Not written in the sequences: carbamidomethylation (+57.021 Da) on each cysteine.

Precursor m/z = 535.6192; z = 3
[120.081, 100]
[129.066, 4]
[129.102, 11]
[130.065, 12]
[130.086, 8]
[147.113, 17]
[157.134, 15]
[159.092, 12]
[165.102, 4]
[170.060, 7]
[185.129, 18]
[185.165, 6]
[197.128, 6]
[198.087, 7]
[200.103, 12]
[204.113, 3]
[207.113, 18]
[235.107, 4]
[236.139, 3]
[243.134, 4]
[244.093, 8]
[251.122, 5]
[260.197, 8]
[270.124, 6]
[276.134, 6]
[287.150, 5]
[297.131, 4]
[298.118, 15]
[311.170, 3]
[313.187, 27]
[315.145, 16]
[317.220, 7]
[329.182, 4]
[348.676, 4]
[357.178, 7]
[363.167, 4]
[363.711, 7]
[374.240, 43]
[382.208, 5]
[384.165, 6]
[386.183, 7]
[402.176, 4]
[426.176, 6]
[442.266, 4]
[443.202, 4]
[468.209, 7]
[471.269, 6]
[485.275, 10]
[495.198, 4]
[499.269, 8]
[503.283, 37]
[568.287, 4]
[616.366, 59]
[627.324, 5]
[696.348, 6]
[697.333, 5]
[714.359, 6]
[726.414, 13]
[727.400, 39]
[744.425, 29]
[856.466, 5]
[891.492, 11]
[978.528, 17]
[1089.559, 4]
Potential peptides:
#1 IAQWQSFQLEGGLK | 99%
Calculated mass: 1603.8358 Da | Share of listed intensity explained: 83% | Neutral mass: 1603.836 Da | Order taken from the database: I1-A2
Peak assignments:
- 147.113: y(1)
- 260.197: y(2)
- 317.220: y(3)
- 374.240: y(4)
- 503.283: y(5)
- 616.366: y(6)
- 744.425: y(7)
- 891.492: y(8)
- 978.528: y(9)
- 185.129: b(2)
- 313.187: b(3)
- 499.269: b(4)
- 627.324: b(5)
- 714.359: b(6)
- 129.102: y(1)-H2O
- 130.086: y(1)-NH3
- 485.275: y(5)-H2O
- 726.414: y(7)-H2O
- 727.400: y(7)-NH3
- 363.711: y(7)-H2O 2+
- 1089.559: y(10)-NH3
- 696.348: b(6)-H2O
- 697.333: b(6)-NH3
- 157.134: a(2)
- 471.269: a(4)
- 200.103: int AQ
- 207.113: int SF-CO
- 235.107: int SF
- 243.134: int LE
- 244.093: int EGG
- 276.134: int FQ
- 287.150: int QW-CO
- 315.145: int QW
- 357.178: int LEGG
- 363.167: int QSF
- 384.165: int WQS-H2O
- 386.183: int AQW
- 402.176: int WQS
- 443.202: int QWQ
- 120.081: imm. F
- 159.092: imm. W

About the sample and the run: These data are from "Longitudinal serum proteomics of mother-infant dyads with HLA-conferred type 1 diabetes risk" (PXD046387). This one is from Homo sapiens. Experimental condition: material: cord blood serum; clinical group: HLA-conferred type 1 diabetes risk; time: birth. Enzyme: trypsin. Instrument used: Q Exactive HF. Fragmentation used: HCD.